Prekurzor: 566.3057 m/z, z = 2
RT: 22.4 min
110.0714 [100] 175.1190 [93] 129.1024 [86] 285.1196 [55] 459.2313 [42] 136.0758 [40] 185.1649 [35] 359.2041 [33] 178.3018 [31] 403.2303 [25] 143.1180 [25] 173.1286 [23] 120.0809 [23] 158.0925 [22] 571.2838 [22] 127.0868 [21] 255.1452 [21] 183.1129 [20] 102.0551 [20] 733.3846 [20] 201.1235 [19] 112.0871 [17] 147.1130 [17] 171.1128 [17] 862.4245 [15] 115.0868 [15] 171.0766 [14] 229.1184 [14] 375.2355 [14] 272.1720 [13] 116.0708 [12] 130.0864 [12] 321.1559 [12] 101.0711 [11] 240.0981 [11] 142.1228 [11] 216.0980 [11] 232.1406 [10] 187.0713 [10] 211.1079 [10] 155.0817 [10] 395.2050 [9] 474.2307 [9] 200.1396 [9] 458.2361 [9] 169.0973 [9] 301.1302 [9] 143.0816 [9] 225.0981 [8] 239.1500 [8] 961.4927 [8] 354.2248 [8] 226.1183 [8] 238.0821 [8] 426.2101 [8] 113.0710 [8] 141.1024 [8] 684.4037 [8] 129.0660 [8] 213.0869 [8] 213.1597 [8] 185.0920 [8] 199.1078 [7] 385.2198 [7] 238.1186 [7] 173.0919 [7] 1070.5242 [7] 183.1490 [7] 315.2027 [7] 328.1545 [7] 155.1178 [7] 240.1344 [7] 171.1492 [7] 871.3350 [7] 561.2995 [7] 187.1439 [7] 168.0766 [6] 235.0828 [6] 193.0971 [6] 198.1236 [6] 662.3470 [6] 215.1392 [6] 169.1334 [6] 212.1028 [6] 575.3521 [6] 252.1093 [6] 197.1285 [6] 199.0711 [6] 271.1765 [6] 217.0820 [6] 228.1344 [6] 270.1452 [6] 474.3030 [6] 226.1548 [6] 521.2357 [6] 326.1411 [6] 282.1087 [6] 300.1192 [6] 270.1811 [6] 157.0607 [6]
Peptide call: AVVEATGESLR (prob. 99%)
Molecular formula: C47H82N14O18 | Error: +3.3 ppm | Share of listed intensity explained: 19% | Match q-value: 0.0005 | Measured neutral mass: 1130.597 Da | Order taken from the database: A1-V2, G7-E8, S9-L10
Assigned peaks:
102.0551  E immonium
112.0871  R-NH3 immonium
143.1180  a2
158.0925  y1-NH3
171.1128  b2
175.1190  y1
270.1811  b3
271.1765  y2-NH3
375.2355  y3
561.2995  y5
662.3470  y6
733.3846  y7
862.4245  y8
961.4927  y9
Another precursor seems to contribute: LVEGVKGTINNPDSPR [z=3] - b2 213.1597, y2 272.1720, y3 359.2041, y4 474.2307, y5 571.2838, y10 1070.5242

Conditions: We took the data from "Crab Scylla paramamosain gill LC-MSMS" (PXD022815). Species of origin: Scylla paramamosain. Proteolysis: trypsin. Instrument: Orbitrap Fusion Lumos, HCD.